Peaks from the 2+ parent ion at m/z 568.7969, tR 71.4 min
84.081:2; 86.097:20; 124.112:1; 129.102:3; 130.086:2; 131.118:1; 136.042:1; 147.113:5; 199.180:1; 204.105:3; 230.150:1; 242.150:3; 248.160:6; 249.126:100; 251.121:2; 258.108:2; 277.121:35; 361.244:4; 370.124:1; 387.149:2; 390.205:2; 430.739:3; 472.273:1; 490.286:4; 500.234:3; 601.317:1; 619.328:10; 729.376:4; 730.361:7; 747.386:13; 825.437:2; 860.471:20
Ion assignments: 84.081 imm. K-NH3; 86.097 imm. L/I; 129.102 y1-H2O; 130.086 y1-NH3; 136.042 a1; 147.113 y1; 230.150 y2-H2O; 242.150 internal IQ; 248.160 y2; 249.126 a2; 258.108 internal QE; 277.121 b2; 361.244 y3; 387.149 internal QEE; 390.205 b3; 430.739 y7++; 472.273 y4-H2O; 490.286 y4; 500.234 internal IQEE; 601.317 y5-H2O; 619.328 y5; 729.376 y6-H2O; 730.361 y6-NH3; 747.386 y6; 860.471 y7
Top hit: M(+31.99)IIQEELTK (highly likely, 85%)
Error: -0.2 ppm
Backbone bonds with an ion: 7 of 8
Neutral mass: 1135.579 Da
Order not fixed by the main ion series: M1-I2

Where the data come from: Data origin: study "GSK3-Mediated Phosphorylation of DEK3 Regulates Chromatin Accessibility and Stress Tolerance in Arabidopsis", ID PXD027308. Sample source (organism): Arabidopsis thaliana. 10-day-old seedlings formaldehyde cross-linked; nuclei isolated, chromatin sonicated; anti-GFP immunoprecipitation; glycine elution, trypsin digestion; nanoLC (UltiMate 3000, 2 h gradient) on Q Exactive. Sample details: material: seedling nuclei; time: 10 days old; genotype: DEK3 T313D-GFP (phospho-mimic); treatment: GFP immunoprecipitation; extract: anti-GFP pull-down of cross-linked nuclear extract. Enzyme: trypsin. Spectra from Q Exactive, fragmentation method HCD.